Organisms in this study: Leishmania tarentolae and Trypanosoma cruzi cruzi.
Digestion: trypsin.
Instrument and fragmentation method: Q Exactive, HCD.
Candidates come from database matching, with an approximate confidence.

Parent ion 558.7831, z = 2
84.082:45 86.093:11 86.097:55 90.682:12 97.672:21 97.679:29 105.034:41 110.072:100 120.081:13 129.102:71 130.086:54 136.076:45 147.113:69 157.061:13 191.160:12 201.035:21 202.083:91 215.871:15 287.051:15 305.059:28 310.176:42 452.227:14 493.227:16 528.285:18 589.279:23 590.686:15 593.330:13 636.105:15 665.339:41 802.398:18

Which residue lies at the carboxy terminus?
Lysine (K)

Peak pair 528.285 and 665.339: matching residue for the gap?
Delta = 137.054; match: histidine (H) (residue mass 137.059).

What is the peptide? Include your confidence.
  SNIHHFAYK	99%

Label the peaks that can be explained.
84.082 = imm(K-NH3); 86.097 = imm(L/I); 110.072 = imm(H); 120.081 = imm(F); 129.102 = y1-H2O; 130.086 = y1-NH3; 136.076 = imm(Y); 147.113 = y1; 202.083 = b2; 310.176 = y2; 452.227 = b4; 493.227 = HHFA internal; 528.285 = y4; 589.279 = b5; 665.339 = y5; 802.398 = y6

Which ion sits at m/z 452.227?
Assignment for m/z 452.227: b4, i.e. the first 4 residues (SNIH), charge 1+.

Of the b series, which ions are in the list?
b2, b4 and b5.